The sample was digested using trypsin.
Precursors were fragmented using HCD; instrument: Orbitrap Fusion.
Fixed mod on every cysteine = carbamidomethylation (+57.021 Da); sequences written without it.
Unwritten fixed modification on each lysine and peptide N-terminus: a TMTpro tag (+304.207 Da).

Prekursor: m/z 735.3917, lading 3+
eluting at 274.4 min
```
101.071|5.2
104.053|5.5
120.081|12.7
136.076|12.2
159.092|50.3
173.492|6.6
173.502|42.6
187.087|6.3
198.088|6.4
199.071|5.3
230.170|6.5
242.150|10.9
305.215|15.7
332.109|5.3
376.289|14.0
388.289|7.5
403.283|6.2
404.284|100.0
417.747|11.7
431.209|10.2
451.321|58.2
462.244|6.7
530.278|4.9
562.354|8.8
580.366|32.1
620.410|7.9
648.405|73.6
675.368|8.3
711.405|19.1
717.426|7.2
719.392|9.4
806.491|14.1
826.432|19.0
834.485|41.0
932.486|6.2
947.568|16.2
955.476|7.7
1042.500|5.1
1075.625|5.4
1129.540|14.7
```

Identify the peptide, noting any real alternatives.
VPFWLQSSEDMEK
Reliability: 0.99

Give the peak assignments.
y1: 451.32
y2: 580.37
y3: 711.41
y4: 826.43
y5: 955.48
y6: 1042.50
y7: 1129.54
b1: 404.28
b3: 648.41
b4: 834.49
b5: 947.57
b6: 1075.63
y2-18: 562.35
a1: 376.29
a3: 620.41
a4: 806.49
int(LQ): 242.15
int(SED): 332.11
int(PFW): 431.21
immonium Q: 101.07
immonium M: 104.05
immonium F: 120.08
immonium W: 159.09
intact tag: 305.22

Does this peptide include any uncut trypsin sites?
It has none.